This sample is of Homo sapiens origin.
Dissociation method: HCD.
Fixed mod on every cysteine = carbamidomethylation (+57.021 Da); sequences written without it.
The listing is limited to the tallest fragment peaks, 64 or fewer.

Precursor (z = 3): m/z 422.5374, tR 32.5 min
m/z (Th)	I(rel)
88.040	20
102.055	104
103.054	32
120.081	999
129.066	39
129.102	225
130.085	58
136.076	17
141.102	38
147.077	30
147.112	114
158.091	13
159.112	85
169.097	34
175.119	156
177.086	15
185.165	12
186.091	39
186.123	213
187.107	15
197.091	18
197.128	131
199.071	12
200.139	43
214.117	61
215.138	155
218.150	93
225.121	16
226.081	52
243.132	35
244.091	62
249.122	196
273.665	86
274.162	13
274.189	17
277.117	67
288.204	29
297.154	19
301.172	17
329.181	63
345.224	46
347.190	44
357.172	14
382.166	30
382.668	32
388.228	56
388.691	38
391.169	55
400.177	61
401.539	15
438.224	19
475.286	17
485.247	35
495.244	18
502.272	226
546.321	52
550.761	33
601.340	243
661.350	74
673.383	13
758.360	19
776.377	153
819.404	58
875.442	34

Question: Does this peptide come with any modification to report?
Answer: No modifications to list.

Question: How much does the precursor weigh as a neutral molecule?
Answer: The expression (m/z − 1.00728) × 3 evaluates to 1264.590 Da.

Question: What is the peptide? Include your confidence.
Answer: FENVDDAKEAK (prob. 0.99)

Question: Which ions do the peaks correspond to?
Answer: 147.11: y1, 218.15: y2, 347.19: y3, 475.29: y4, 546.32: y5, 273.67: y5^2+, 661.35: y6, 776.38: y7, 388.69: y7^2+, 875.44: y8, 438.22: y8^2+, 495.24: y9^2+, 277.12: b2, 129.10: y1-H2O, 130.09: y1-NH3, 200.14: y2-H2O, 329.18: y3-H2O, 758.36: y7-H2O, 550.76: y10-H2O^2+, 249.12: a2, 186.12: int(NV-CO), 214.12: int(NV), 226.08: int(EN-H2O), 244.09: int(EN), 88.04: imm(D), 102.06: imm(E), 120.08: imm(F)

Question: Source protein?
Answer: Transformer-2 protein homolog beta (TRA2B, P62995), residues 166 to 176.